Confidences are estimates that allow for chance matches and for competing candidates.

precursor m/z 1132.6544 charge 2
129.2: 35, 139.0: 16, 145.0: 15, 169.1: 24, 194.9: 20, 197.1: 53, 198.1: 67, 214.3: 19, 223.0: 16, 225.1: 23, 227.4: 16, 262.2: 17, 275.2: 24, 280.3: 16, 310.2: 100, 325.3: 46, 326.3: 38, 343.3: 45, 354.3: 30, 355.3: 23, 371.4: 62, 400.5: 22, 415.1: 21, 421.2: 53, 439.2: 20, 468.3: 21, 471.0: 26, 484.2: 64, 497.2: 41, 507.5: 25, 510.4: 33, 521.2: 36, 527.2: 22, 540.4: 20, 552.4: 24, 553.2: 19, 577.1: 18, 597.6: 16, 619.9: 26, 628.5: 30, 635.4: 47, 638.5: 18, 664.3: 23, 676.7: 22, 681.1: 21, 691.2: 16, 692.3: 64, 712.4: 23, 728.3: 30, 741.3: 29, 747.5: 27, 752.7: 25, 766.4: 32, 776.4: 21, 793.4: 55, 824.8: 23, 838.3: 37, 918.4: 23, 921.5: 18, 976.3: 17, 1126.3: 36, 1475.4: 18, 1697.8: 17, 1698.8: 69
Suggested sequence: KLEPVLLPGEIVVNEVNFVR 0.90
Modifications: none; Calculated monoisotopic mass: 2263.2940 Da; Mass error: +0.1 ppm; Explained intensity: 19%; Bonds covered: 6 of 19; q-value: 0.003; Observed mass: 2263.294 Da; Residues whose order the peaks leave open: K1-E3, P8-V12, V13-N17, F18-R20
Marked peaks:
- b3, 371.4
- b7, 793.4
- y3, 421.2
- a3, 343.3
- b3-NH3, 354.3
- b2-NH3, 225.1
- b7-NH3, 776.4
- b4, 468.3
- a2, 214.3
- y8, 976.3
- y15, 1697.8

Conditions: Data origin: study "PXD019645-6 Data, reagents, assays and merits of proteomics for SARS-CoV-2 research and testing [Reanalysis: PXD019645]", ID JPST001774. The data also support Vero E6 genome annotation and spectral libraries for DIA and PRM assays of viral proteins. Enzyme used for proteolysis: trypsin. What were the spectra measured on? Orbitrap Fusion Lumos. Low-resolution MS/MS; allow 0.5 m/z on fragment masses.